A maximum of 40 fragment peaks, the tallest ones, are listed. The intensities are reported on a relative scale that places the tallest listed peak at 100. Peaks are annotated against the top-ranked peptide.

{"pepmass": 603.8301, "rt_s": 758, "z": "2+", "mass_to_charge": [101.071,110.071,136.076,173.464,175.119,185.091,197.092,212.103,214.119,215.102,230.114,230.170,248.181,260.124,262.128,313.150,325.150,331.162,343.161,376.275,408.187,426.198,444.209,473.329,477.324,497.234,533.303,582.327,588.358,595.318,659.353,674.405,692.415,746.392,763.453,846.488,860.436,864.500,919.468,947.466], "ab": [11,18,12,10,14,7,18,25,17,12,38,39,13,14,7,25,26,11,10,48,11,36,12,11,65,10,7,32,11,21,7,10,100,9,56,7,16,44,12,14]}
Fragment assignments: 101.071 [immonium Q], 197.092 [b2-H2O], 212.103 [TQ-H2O internal], 215.102 [b2], 230.114 [TQ internal], 230.170 [cleaved tag], 260.124 [TAS internal], 313.150 [TQT-H2O internal], 325.150 [b3-H2O], 331.162 [TQT internal], 343.161 [b3], 376.275 [y1], 426.198 [b4-H2O], 444.209 [b4], 477.324 [y2], 497.234 [b5-H2O], 588.358 [y3-NH3], 595.318 [precursor-NH3^2], 674.405 [y4-H2O], 692.415 [y4], 763.453 [y5], 846.488 [y6-H2O], 864.500 [y6]
Shortlist:
  (ac)-ATQTASQTK(tmt) (0.99)
Theoretical neutral mass: 1205.6455 Da
Precursor mass error: +0.1 ppm
Explained intensity: 75%
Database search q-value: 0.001
Source protein: Phenol 2-monooxygenase-like protein (CTHT_0016100, G0S261)
Position in protein: 2-10
Neutral mass: 1205.646 Da
Order taken from the database: A1-T2, S6-Q7

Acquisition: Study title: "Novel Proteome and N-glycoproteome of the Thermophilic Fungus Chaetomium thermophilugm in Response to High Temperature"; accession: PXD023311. The sample was prepared from Thermochaetoides thermophila. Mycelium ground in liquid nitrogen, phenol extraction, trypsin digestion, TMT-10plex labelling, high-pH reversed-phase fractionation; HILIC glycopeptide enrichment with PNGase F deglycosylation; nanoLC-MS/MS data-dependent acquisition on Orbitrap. Digestion was done with trypsin. Instrument: Q Exactive Plus (fragmentation by HCD).